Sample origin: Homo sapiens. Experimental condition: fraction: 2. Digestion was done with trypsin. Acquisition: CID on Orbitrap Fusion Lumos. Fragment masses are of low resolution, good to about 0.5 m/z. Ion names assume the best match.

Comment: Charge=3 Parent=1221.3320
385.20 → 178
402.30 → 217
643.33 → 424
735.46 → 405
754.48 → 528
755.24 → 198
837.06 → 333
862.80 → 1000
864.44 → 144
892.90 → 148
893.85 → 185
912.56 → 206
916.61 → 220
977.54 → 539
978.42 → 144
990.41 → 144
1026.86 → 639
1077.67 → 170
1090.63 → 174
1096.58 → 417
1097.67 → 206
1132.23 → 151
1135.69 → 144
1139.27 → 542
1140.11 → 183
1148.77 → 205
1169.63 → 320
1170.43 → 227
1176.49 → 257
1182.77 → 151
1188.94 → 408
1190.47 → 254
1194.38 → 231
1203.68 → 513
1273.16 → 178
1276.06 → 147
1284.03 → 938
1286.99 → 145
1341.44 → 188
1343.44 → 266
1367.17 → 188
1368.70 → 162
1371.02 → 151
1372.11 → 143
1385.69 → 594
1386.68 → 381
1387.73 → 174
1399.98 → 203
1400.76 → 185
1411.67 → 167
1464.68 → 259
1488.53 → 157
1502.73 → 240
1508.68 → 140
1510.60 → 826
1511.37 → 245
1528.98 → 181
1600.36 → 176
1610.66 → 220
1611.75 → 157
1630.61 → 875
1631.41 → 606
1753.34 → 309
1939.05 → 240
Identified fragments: y4 at 735.46; y5 at 864.44; y6 at 977.54; y7 at 1090.63; y8 at 1203.68; y10^2+ at 862.80; y13^2+ at 1026.86; y18^2+ at 1284.03; y19^2+ at 1341.44; y22^2+ at 1510.60; y24^2+ at 1630.61; b2 at 402.30; b4 at 643.33; b8 at 1096.58; b15^2+ at 912.56; b16 at 1939.05; b17^2+ at 1148.77; b19^2+ at 1286.99; b20^2+ at 1343.44; b21^2+ at 1399.98; b22^2+ at 1464.68; b23^2+ at 1528.98; y6 isotope at 978.42; b8 isotope at 1097.67
Candidate peptides:
#1 [TMT6plex]-GDIQPQLDSALQDVNDK[TMT6plex]YLLLEETEK[TMT6plex]	near certain, 99%
Calculated monoisotopic mass: 3660.9707 Da; Matched intensity: 49%; Bond coverage: 14 of 25; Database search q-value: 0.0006; Protein's organism: Homo sapiens; Neutral mass: 3660.974 Da